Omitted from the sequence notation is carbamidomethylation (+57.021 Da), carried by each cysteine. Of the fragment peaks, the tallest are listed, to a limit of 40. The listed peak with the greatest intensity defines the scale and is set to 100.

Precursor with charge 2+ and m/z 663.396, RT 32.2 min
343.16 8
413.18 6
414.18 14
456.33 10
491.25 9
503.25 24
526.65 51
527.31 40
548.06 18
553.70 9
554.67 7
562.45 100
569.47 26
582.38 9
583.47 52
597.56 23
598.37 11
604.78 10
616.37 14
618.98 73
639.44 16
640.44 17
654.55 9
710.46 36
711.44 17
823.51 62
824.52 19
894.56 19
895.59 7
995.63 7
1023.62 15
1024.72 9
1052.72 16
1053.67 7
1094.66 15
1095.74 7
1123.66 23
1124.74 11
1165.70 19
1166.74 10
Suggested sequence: IKGVQLAIAEAAAA [0.99]
PTMs: none
Formula: C59H104N16O18
Monoisotopic mass: 1324.7715 Da
Bonds covered: 8 of 13
Measured neutral mass: 1324.777 Da
Termini: one end was not made by the enzyme
Fragment assignments: {"y5-18": 414.18, "y6": 503.25, "b11^2": 548.06, "b12^2": 583.47, "y7": 616.37, "b13^2": 618.98, "b6": 639.44, "parent-18^2": 654.55, "b7": 710.46, "b7 iso1": 711.44, "b8": 823.51, "b8 iso1": 824.52, "b9": 894.56, "b9 iso1": 895.59, "a10": 995.63, "b10": 1023.62, "b10 iso1": 1024.72, "b11": 1094.66, "b11 iso1": 1095.74, "b12": 1165.70, "b12 iso1": 1166.74}

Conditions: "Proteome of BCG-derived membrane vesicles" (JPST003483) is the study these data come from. The sample derives from Mycobacterium tuberculosis variant bovis BCG. Recorded for this sample: strain: BCG; material: membrane vesicles; extract: SDS-PAGE in-gel tryptic digest. The protease used was trypsin. Note that the instrument was LTQ Orbitrap Velos Pro. The fragment scans are low resolution (about ±0.5 m/z).